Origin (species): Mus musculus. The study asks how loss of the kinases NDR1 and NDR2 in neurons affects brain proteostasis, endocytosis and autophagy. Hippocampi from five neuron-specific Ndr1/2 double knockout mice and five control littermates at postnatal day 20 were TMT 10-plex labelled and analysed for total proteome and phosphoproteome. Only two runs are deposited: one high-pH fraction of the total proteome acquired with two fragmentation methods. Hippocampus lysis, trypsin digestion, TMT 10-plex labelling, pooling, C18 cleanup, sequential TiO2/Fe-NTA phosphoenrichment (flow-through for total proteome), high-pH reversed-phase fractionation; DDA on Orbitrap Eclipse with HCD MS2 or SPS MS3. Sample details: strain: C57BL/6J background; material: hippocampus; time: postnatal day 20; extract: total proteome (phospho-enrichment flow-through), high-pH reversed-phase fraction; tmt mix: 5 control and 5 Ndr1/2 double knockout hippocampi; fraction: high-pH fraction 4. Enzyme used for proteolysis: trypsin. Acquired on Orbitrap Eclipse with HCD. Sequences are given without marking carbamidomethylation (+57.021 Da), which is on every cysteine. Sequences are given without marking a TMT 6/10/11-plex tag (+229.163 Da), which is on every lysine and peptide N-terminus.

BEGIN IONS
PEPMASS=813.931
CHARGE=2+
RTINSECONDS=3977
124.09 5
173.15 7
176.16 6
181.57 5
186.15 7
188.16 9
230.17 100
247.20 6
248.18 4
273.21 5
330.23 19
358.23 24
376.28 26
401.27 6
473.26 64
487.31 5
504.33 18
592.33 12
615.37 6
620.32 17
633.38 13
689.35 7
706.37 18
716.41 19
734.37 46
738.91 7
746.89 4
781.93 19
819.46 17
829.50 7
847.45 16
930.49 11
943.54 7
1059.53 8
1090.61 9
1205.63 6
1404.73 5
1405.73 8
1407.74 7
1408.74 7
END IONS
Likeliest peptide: QDFNLM[Oxidation]EQK [firm]
Modifications: oxidation on M6
Theoretical neutral mass: 1625.8489 Da
Cleavages seen: 8 of 8
From protein: Beta-adducin (Add2, Q9QYB8)
Taxon: Mus musculus
Marked peaks: {"tag ion": 230.17, "a1": 330.23, "b1": 358.23, "y1": 376.28, "b2": 473.26, "y2-NH3": 487.31, "y2": 504.33, "a3": 592.33, "y3-H2O": 615.37, "b3": 620.32, "y3": 633.38, "a4": 706.37, "y4-CH4SO": 716.41, "b4": 734.37, "p-CH4SO 2+": 781.93, "a5": 819.46, "y5-CH4SO": 829.50, "b5": 847.45, "b6-CH4SO": 930.49, "y6-CH4SO": 943.54, "b7-CH4SO": 1059.53, "y7-CH4SO": 1090.61}